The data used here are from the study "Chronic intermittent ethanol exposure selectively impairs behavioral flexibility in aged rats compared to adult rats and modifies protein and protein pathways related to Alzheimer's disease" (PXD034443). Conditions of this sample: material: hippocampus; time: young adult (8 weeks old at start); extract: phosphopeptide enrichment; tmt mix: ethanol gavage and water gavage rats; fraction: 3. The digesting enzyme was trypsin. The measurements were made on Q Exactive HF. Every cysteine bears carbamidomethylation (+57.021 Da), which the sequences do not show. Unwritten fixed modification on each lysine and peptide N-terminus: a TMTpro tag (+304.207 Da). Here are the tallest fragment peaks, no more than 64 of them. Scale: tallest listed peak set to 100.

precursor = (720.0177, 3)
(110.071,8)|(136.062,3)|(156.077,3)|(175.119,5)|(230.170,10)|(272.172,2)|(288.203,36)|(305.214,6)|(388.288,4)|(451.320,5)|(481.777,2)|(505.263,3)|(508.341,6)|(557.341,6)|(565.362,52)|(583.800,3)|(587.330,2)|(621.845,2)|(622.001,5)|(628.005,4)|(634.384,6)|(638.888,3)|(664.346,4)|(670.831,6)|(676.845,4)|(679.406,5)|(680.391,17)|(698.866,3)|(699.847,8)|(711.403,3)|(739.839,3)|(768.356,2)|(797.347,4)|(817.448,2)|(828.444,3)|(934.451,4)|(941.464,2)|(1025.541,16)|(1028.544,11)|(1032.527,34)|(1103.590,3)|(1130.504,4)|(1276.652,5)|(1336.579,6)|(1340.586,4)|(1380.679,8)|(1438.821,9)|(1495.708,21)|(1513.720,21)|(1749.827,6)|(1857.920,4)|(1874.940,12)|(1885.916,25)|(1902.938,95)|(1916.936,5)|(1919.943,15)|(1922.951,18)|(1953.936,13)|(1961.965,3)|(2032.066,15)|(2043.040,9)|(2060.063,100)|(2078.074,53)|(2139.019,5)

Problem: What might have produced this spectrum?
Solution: TEEERT[Phospho]PNHDGGK, 99%

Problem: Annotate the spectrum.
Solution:
y1	451.320
y2	508.341
y3	565.362
y4	680.391
y5	817.448
y7	1028.544
b3	664.346
b6	1130.504
b9++	739.839
b10++	797.347
y10-H3PO4++	698.866
b6-H3PO4	1032.527
b9-H3PO4	1380.679
b10-H3PO4	1495.708
immonium H	110.071
whole tag	305.214

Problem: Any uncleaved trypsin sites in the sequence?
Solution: 1, after R5.

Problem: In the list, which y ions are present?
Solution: y1, y2, y3, y4, y5 and y7.

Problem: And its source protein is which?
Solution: Neural cell adhesion molecule 1 (Ncam1, P13596), residues 793 to 805.

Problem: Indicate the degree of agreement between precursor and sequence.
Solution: Expected m/z 720.0189; deviation -1.7 ppm.